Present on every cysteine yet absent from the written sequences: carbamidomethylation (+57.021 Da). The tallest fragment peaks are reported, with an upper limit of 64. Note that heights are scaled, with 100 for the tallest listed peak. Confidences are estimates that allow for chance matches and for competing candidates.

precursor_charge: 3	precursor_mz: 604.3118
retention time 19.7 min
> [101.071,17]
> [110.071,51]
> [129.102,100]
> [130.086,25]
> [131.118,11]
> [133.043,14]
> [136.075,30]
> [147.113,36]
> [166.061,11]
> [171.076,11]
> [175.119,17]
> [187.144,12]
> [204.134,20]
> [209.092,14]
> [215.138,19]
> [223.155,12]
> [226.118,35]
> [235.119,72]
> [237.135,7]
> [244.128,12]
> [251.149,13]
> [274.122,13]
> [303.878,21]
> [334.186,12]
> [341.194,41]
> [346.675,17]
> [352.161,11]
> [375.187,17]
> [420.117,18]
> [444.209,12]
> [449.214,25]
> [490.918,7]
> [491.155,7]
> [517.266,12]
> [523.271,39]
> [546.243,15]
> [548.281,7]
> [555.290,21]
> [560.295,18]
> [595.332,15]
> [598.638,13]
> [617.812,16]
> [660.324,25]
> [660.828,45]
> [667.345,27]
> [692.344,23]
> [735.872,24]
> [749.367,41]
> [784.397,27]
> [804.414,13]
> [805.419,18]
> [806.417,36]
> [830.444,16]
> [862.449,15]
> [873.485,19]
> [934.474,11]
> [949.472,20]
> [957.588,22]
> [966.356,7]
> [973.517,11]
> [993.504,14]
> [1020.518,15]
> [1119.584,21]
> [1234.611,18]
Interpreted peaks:
y1 +K 147.113
y2 +G 204.134
y3 +H 341.194
y5 +VD 555.290
y7 +GH 749.367
y7^2 375.187
y8 +I 862.449
y10 +GT 1020.518
y12 +N(+0.98)V 1234.611
y12^2 617.812
y13^2 +V 667.345
y14^3 +H 490.918
y15^2 +P 784.397
b2 +DK 244.128
b6 692.344
b6^2 346.675
b9 +VGT 949.472
b11 +IG 1119.584
b11^2 560.295
b14^2 +HVD 735.872
b15^2 +H 804.414
y1-H2O 129.102
y1-NH3 130.086
b2-H2O 226.118
b10-NH3^2 523.271
precursor-NH3^3 598.638
internal TI-CO 187.144
internal TI 215.138
internal PH 235.119
internal HV 237.135
internal PHV 334.186
internal HVN(+0.98) 352.161
internal PHVN(+0.98) 449.214
internal PHVN(+0.98)V 548.281
imm. H 110.071
Putative peptide: DKPHVN(+0.98)VGTIGHVDHGK
Posterior probability: 98%
Next best: none
Modifications: deamidation on N6
Molecular formula: C78H123N25O25
Calculated monoisotopic mass: 1809.9122 Da
Bond coverage: 13 of 16
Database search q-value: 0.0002
Source protein: Elongation factor Tu, mitochondrial (TUFM, P49411)
Species: Homo sapiens
Neutral mass: 1809.914 Da
Residues whose order the peaks leave open: D1-K2, G8-T9, V13-D14

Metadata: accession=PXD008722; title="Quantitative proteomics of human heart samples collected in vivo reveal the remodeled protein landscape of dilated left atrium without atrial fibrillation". Source organism: Homo sapiens. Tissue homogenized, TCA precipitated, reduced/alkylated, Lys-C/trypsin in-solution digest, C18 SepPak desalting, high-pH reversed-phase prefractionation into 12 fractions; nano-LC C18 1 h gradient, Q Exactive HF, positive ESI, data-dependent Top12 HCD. The sample: material: right atrium biopsy; clinical group: mitral valve regurgitation; fraction: 11. Digestion was done with trypsin. Fragmented using HCD.